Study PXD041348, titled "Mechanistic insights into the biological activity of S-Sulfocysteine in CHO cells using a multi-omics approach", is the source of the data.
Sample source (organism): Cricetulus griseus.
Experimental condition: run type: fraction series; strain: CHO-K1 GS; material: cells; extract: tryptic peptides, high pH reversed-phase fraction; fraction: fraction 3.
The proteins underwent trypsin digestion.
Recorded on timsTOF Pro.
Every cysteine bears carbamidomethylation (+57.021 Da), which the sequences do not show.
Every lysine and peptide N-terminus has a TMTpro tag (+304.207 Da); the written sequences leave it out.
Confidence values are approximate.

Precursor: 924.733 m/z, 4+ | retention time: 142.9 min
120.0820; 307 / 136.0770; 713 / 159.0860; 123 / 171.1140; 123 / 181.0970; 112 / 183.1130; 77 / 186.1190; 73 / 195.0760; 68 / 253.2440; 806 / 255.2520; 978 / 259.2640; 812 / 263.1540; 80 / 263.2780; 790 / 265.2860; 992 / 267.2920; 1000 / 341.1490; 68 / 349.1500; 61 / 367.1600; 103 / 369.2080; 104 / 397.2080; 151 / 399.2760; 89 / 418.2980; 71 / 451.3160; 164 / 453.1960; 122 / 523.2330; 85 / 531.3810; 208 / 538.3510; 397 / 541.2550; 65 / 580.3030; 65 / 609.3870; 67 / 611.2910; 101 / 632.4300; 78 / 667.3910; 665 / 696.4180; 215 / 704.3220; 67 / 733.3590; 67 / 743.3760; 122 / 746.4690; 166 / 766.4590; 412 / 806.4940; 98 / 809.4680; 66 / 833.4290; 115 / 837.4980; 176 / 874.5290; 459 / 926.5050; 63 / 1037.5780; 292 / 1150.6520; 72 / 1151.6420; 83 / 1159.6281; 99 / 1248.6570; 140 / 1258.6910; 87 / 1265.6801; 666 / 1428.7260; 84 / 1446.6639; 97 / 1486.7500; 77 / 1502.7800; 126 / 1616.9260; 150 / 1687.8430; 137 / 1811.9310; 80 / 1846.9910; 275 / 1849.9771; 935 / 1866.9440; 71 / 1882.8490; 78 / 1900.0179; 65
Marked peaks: 120.0820 [immonium F]; 136.0770 [immonium Y]; 349.1500 [internal SFN]; 418.2980 [b1]; 451.3160 [y1]; 531.3810 [b2]; 538.3510 [y2]; 632.4300 [b3]; 667.3910 [y3]; 746.4690 [b4]; 766.4590 [y4]; 837.4980 [y5]; 874.5290 [b5]; 1037.5780 [b6]; 1151.6420 [b7]; 1248.6570 [b8-NH3]; 1265.6801 [b8]; 1502.7800 [b11-H2O]; 1866.9440 [b14-NH3]
Best match: IITNQYNNPTGLYSPENISSFNSAVESK
Estimated confidence: fairly confident, 90%
Theoretical neutral mass: 3694.8976 Da
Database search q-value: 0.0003
Neutral mass: 3694.903 Da
Order taken from the database: P9-S23
Probably co-isolated: LGEDNINVVEGNEQFISASK (3+), giving 609.3870 [y3]; 696.4180 [y4]; 833.4290 [b5]; 1159.6281 [b8]; 1258.6910 [b9]; 1687.8430 [b13]